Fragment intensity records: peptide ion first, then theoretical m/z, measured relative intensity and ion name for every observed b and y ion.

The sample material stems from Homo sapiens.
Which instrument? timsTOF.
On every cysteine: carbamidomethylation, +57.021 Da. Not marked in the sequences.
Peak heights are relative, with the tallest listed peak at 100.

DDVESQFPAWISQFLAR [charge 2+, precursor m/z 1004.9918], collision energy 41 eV
mass 1188.652; y 100; ion y10 | mass 821.331; y 94; ion b7 | mass 674.263; y 94; ion b6 | mass 834.483; y 86; ion y7 | mass 634.367; y 69; ion y5
mass 231.061; y 60; ion b2 | mass 330.130; y 54; ion b3 | mass 459.172; y 44; ion b4 | mass 721.399; y 42; ion y6 | mass 506.309; y 40; ion y4
mass 546.204; y 34; ion b5 | mass 1020.562; y 26; ion y8 | mass 1091.600; y 24; ion y9 | mass 1288.584; y 17; ion b11 | mass 1463.779; y 16; ion y12
mass 1335.721; y 11; ion y11 | mass 989.421; y 11; ion b9 | mass 1175.500; y 11; ion b10 | mass 1550.811; y 7; ion y13 | mass 1375.616; y 5; ion b12
mass 359.240; y 5; ion y3

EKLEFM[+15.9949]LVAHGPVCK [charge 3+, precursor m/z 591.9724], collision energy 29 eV
mass 702.344; y 100; ion y12^2+ | mass 490.771; y 94; ion y9^2+ | mass 349.176; y 90; ion y6^2+ | mass 637.823; y 69; ion y11^2+ | mass 768.382; y 61; ion y7
mass 794.375; y 57; ion b6 | mass 907.459; y 49; ion b7 | mass 758.886; y 47; ion y13^2+ | mass 867.451; y 47; ion y8 | mass 371.229; y 45; ion b3
mass 560.286; y 34; ion y5 | mass 697.345; y 30; ion y6 | mass 980.535; y 22; ion y9

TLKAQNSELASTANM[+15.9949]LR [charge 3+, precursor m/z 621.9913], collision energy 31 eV
mass 528.788; y 100; ion b10^2+ | mass 825.417; y 86; ion y15^2+ | mass 549.281; y 80; ion y4 | mass 879.435; y 64; ion y8 | mass 721.366; y 60; ion y6
mass 1121.562; y 59; ion y10 | mass 620.318; y 50; ion y5 | mass 992.519; y 37; ion y9 | mass 872.447; y 34; ion b8 | mass 808.398; y 22; ion y7
mass 542.330; y 20; ion b5 | mass 622.828; y 18; ion b12^2+

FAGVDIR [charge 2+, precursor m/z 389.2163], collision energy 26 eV
mass 630.357; y 100; ion y6 | mass 559.320; y 37; ion y5 | mass 288.203; y 36; ion y2 | mass 403.230; y 27; ion y3 | mass 502.298; y 14; ion y4

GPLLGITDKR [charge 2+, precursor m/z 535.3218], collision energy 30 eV
mass 802.478; y 100; ion y7 | mass 268.166; y 70; ion b3 | mass 689.394; y 64; ion y6 | mass 303.214; y 53; ion y2 | mass 632.373; y 48; ion y5
mass 767.430; y 48; ion b8 | mass 519.289; y 43; ion y4 | mass 551.355; y 38; ion b6